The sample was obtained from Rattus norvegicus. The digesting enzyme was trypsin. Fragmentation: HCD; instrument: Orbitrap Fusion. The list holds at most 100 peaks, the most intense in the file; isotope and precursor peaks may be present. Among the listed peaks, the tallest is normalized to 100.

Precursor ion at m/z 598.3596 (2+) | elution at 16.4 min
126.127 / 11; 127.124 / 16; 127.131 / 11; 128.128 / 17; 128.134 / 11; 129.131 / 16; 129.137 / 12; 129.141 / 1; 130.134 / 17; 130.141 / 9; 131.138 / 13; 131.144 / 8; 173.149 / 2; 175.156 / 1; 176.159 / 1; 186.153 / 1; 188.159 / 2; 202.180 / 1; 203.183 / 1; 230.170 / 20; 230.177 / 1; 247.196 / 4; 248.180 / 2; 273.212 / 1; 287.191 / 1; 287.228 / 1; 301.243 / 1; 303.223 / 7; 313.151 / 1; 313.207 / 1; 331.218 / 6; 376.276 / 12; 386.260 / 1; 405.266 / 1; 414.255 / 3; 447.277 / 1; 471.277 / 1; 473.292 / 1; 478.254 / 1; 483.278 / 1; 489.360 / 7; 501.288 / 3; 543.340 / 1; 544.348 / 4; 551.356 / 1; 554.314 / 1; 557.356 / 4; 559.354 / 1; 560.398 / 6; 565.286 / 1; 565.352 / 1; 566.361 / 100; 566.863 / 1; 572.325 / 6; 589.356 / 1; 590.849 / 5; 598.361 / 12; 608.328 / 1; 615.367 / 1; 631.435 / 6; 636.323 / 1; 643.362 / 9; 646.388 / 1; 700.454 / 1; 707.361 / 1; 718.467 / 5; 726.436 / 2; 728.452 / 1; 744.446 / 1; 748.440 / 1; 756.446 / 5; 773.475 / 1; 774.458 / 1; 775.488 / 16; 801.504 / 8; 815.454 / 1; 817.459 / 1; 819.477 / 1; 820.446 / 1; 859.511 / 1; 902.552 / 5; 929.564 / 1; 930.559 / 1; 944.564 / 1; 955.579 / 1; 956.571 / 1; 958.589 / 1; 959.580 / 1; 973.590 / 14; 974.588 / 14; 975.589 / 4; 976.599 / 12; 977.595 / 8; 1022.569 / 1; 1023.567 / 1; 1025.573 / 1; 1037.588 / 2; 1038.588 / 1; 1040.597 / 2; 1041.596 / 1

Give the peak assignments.
- y1 +K[TMT6plex], 376.276
- y2 +L, 489.360
- y3 +A, 560.398
- y4 +A, 631.435
- y5 +S, 718.467
- b1 +[TMT6plex]-T, 331.218
- b2 +M[Oxidation], 478.254
- b3 +S, 565.286
- b4 +A, 636.323
- b5 +A, 707.361
- b6 +L, 820.446
- y5-H2O, 700.454
- y6-CH4SO, 801.504
- b2-CH4SO, 414.255
- b3-CH4SO, 501.288
- b4-CH4SO, 572.325
- b5-CH4SO, 643.362
- b6-CH4SO, 756.446
- a1, 303.223
- a4, 608.328
- precursor-CH4SO 2+, 566.361
- precursor-H2O 2+, 589.356
- precursor 2+, 598.361
- tag ion, 230.170
- reporter, 126.127
- reporter, 127.124
- reporter, 127.131
- reporter, 128.128
- reporter, 128.134
- reporter, 129.131
- reporter, 129.137
- reporter, 129.141
- reporter, 130.134
- reporter, 130.141
- reporter, 131.138
- reporter, 131.144
- precursor-CH4SO 2+ 13C, 566.863

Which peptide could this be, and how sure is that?
* [TMT6plex]-TM[Oxidation]SAALK[TMT6plex] (confidence 0.99)